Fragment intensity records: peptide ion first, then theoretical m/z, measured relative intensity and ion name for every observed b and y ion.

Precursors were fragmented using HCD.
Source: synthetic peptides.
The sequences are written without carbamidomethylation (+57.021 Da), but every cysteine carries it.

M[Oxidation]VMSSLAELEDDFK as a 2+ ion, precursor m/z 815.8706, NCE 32
147.113;13 <y1+> | 247.111;100 <b2+> | 294.181;29 <y2+> | 378.152;73 <b3+> | 409.208;15 <y3+> | 465.184;6 <b4+> | 524.235;28 <y4+> | 552.216;3 <b5+>
653.278;27 <y5+> | 665.300;2 <b6+> | 766.362;36 <y6+> | 895.404;37 <y7+> | 966.441;70 <y8+> | 1079.526;32 <y9+> | 1166.558;42 <y10+> | 1253.590;80 <y11+>
1384.630;65 <y12+>

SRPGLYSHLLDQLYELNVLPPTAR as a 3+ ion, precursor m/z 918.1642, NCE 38
175.119;17 <y1+> | 244.140;13 <b2+> | 246.156;3 <y2+> | 271.158;5 <y5++> | 381.201;5 <b7++> | 444.257;14 <y4+> | 449.730;48 <b8++> | 506.272;42 <b9++>
511.299;5 <b5+> | 541.309;100 <y5+> | 562.814;18 <b10++> | 620.328;57 <b11++> | 654.393;34 <y6+> | 674.362;8 <b6+> | 684.357;61 <b12++> | 740.899;22 <b13++>
753.462;17 <y7+> | 761.394;25 <b7+> | 822.431;5 <b14++> | 867.505;31 <y8+> | 886.952;8 <b15++> | 898.453;22 <b8+> | 980.589;24 <y9+> | 1000.515;4 <b17++>
1011.537;10 <b9+> | 1109.631;21 <y10+> | 1124.621;6 <b10+> | 1239.648;21 <b11+> | 1272.695;22 <y11+> | 1367.707;6 <b12+> | 1385.779;5 <y12+> | 1628.864;5 <y14+>
1772.897;3 <b15+>

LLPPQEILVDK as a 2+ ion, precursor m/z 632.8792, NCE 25
147.113;1 <y1+> | 227.175;3 <b2+> | 262.140;1 <y2+> | 324.228;1 <b3+> | 361.208;1 <y3+> | 422.742;1 <y7++> | 471.269;2 <y8++> | 474.292;1 <y4+>
519.795;100 <y9++> | 576.337;1 <y10++> | 678.382;1 <b6+> | 844.477;1 <y7+> | 941.530;3 <y8+> | 1038.583;11 <y9+>

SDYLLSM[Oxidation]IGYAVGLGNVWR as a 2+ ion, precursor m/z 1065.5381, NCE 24
175.119;14 <y1+> | 361.198;18 <y2+> | 366.130;26 <b3+> | 460.267;6 <y3+> | 479.214;35 <b4+> | 574.310;13 <y4+> | 592.298;24 <b5+> | 631.331;38 <y5+>
652.859;3 <y12++> | 679.330;7 <b6+> | 744.415;10 <y6+> | 769.893;3 <y14++> | 801.437;87 <y7+> | 826.365;20 <b7+> | 826.435;5 <y15++> | 882.977;8 <y16++>
900.505;35 <y8+> | 939.449;26 <b8+> | 964.509;6 <y17++> | 971.542;41 <y9+> | 996.471;11 <b9+> | 1134.605;24 <y10+> | 1159.534;10 <b10+> | 1191.627;100 <y11+>
1230.571;12 <b11+> | 1304.711;39 <y12+> | 1329.640;16 <b12+> | 1386.661;3 <b13+> | 1451.746;18 <y13+> | 1499.745;3 <b14+> | 1538.778;51 <y14+> | 1651.862;17 <y15+>
1670.809;3 <b16+>

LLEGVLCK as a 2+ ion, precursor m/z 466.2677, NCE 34
147.113;85 <y1+> | 227.175;51 <b2+> | 307.143;79 <y2+> | 420.228;50 <y3+> | 519.296;29 <y4+> | 576.317;56 <y5+> | 705.360;100 <y6+> | 818.444;36 <y7+>

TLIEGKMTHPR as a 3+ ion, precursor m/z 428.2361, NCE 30
175.119;20 <y1+> | 215.139;66 <b2+> | 272.172;39 <y2+> | 328.223;2 <b3+> | 385.211;13 <y6++> | 409.231;23 <y3+> | 413.721;53 <y7++> | 478.243;61 <y8++>
510.278;41 <y4+> | 534.785;100 <y9++> | 641.319;56 <y5+> | 769.414;8 <y6+> | 826.435;47 <y7+> | 955.478;15 <y8+>

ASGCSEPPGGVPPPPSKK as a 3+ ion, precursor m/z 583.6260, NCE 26
147.113;2 <y1+> | 159.076;5 <b2+> | 216.098;1 <b3+> | 278.676;1 <y5++> | 327.203;4 <y6++> | 375.729;100 <y7++> | 376.129;3 <b4+> | 459.293;1 <y4+>
463.161;1 <b5+> | 530.811;1 <y11++> | 556.345;6 <y5+> | 579.338;27 <y12++> | 592.203;6 <b6+> | 643.859;3 <y13++> | 653.398;11 <y6+> | 687.375;12 <y14++>
689.256;2 <b7+> | 750.451;45 <y7+> | 767.390;3 <y15++> | 795.901;16 <y16++> | 839.417;4 <y17++> | 900.352;22 <b10+> | 999.420;23 <b11+> | 1060.615;1 <y11+>
1157.668;1 <y12+>

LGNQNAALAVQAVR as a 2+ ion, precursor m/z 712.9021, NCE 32
171.113;8 <b2+> | 175.119;15 <y1+> | 274.187;6 <y2+> | 285.156;14 <b3+> | 345.224;13 <y3+> | 413.214;12 <b4+> | 473.283;26 <y4+> | 527.257;4 <b5+>
570.828;1 <y11++> | 572.352;29 <y5+> | 598.294;6 <b6+> | 627.849;1 <y12++> | 643.389;71 <y6+> | 669.331;3 <b7+> | 756.473;68 <y7+> | 782.416;1 <b8+>
827.510;100 <y8+> | 853.453;1 <b9+> | 898.547;59 <y9+> | 1012.590;58 <y10+> | 1140.648;9 <y11+> | 1151.617;1 <b12+> | 1254.691;1 <y12+> | 1311.713;4 <y13+>

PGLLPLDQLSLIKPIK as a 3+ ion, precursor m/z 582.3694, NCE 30
147.113;15 <y1+> | 155.081;20 <b2+> | 268.166;59 <b3+> | 357.250;23 <y3+> | 381.250;43 <b4+> | 399.776;9 <y7++> | 456.318;7 <y8++> | 478.302;11 <b5+>
485.345;11 <y4+> | 577.861;8 <y10++> | 591.386;7 <b6+> | 598.429;19 <y5+> | 682.929;100 <y12++> | 706.413;11 <b7+> | 711.513;10 <y6+> | 739.471;18 <y13++>
796.013;9 <y14++> | 798.545;49 <y7+> | 824.524;12 <y15++> | 834.472;22 <b8+> | 911.629;16 <y8+> | 1154.714;8 <y10+>